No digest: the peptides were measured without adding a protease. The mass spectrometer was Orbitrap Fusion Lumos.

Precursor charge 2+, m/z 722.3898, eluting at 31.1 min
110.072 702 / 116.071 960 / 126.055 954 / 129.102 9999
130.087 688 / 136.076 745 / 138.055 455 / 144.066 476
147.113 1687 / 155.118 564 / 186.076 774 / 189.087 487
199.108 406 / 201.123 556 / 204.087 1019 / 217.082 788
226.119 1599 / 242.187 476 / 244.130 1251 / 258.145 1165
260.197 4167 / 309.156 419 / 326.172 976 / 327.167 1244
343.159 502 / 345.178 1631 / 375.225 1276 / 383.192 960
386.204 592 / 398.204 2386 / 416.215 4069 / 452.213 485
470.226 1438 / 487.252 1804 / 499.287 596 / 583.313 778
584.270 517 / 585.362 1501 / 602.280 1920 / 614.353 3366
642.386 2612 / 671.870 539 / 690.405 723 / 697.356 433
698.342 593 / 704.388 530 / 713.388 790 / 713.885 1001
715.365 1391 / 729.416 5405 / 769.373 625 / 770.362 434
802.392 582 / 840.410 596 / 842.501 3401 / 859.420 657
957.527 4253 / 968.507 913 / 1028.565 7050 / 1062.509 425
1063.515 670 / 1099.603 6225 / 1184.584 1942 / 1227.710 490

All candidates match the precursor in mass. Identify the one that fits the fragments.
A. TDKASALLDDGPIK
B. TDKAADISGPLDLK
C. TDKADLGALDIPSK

The answer is TDKAADISGPLDLK, option B.

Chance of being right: 0.99
Explained peaks: 129.102: y1-H2O, 130.087: y1-NH3, 147.113: y1, 189.087: a2, 201.123: int(IS), 217.082: b2, 242.187: y2-H2O, 244.130: int(DK), 258.145: int(ISG), 260.197: y2, 326.172: int(PLD), 327.167: b3-H2O, 345.178: b3, 375.225: y3, 383.192: int(GPLD), 386.204: int(DKAA), 398.204: b4-H2O, 416.215: b4, 470.226: b5-NH3, 487.252: b5, 584.270: b6-H2O, 585.362: y5, 602.280: b6, 614.353: y12++, 642.386: y6, 671.870: y13++, 697.356: b7-H2O, 698.342: b7-NH3, 713.388: precursor-H2O++, 713.885: precursor-H2O++ 13C, 715.365: b7, 729.416: y7, 802.392: b8, 842.501: y8, 859.420: b9, 957.527: y9, 1028.565: y10, 1099.603: y11, 1184.584: b12